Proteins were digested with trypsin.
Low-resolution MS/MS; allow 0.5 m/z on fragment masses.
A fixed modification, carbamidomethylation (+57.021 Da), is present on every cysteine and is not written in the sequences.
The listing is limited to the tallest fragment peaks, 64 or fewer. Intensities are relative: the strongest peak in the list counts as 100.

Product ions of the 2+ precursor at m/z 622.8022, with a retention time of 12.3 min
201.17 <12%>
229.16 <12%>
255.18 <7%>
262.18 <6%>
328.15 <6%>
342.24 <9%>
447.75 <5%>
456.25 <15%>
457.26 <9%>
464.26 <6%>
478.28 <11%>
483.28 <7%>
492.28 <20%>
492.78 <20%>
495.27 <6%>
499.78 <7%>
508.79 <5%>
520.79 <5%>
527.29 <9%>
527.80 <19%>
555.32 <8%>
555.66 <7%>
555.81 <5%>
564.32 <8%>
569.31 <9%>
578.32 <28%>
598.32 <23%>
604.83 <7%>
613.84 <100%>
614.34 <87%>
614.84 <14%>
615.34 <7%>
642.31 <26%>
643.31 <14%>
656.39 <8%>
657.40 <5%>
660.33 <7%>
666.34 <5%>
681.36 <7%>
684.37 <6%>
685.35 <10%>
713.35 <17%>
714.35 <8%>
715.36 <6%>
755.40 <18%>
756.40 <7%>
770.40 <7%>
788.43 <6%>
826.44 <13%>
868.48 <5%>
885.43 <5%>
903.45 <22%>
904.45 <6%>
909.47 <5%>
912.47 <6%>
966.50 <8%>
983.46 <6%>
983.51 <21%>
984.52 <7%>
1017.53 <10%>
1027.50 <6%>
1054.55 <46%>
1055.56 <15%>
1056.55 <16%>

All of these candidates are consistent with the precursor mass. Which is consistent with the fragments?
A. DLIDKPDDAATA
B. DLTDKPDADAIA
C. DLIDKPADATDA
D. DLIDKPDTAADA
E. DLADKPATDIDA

It's A: DLIDKPDDAATA. Matches among the b and y ions: 16 for A, 3 for B, 11 for C, 10 for D and 6 for E.

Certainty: 99%
Fragment assignments: 262.18 [y3], 660.33 [y7], 788.43 [y8], 903.45 [y9], 508.79 [y10^2], 229.16 [b2], 342.24 [b3], 912.47 [b8], 983.51 [b9], 492.28 [b9^2], 1054.55 [b10], 527.80 [b10^2], 578.32 [b11^2], 642.31 [y7-18], 770.40 [y8-18], 885.43 [y9-18], 966.50 [b9-17], 201.17 [a2], 613.84 [parent-18^2], 643.31 [y7-18 iso1], 904.45 [y9 iso1], 984.52 [b9 iso1], 1055.56 [b10 iso1]